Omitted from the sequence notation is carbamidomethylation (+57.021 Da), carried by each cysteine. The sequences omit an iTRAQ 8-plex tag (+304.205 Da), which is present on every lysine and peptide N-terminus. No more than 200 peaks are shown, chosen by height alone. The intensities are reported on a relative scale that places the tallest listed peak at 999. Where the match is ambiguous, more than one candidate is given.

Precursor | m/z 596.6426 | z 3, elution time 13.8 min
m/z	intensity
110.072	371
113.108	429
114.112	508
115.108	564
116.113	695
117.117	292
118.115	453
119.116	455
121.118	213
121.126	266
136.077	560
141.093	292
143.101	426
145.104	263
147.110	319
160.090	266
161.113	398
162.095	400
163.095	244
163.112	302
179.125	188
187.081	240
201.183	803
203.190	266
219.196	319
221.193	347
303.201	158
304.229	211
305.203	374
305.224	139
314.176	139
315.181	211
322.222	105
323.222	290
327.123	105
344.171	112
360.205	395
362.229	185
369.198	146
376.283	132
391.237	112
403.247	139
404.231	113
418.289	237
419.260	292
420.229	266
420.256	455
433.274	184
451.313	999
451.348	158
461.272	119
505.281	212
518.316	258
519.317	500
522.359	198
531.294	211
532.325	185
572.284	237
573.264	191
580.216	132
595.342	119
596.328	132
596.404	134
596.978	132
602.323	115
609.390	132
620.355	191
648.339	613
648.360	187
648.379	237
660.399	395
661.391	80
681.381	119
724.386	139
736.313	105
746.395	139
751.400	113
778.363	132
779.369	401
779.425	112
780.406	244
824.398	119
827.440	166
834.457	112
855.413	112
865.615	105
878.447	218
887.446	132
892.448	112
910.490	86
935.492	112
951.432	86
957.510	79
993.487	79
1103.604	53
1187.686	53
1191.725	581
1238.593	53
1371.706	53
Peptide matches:
* DVEMVDADSAK (99%)
Calculated mass: 1786.9232 Da | Precursor error: -9.6 ppm | Intensity explained: 28% | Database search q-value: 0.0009 | Observed mass: 1786.906 Da
Fragment ions: 113.108: reporter ion | 114.112: reporter ion | 115.108: reporter ion | 116.113: reporter ion | 117.117: reporter ion | 118.115: reporter ion | 119.116: reporter ion | 121.118: reporter ion | 305.203: y3++ | 451.313: y1 | 505.281: y7++ | 519.317: b2 | 522.359: y2 | 609.390: y3 | 620.355: a3 | 648.360: b3 | 878.447: b5 | 910.490: y6 | 993.487: b6

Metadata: Origin (species): Arachis hypogaea. Sample details: run type: fraction series; material: shell; extract: high-pH reversed-phase peptide fraction; itraq channels: mixed treatment conditions. The protein sample was treated with trypsin for digestion. MS instrument: TripleTOF 5600.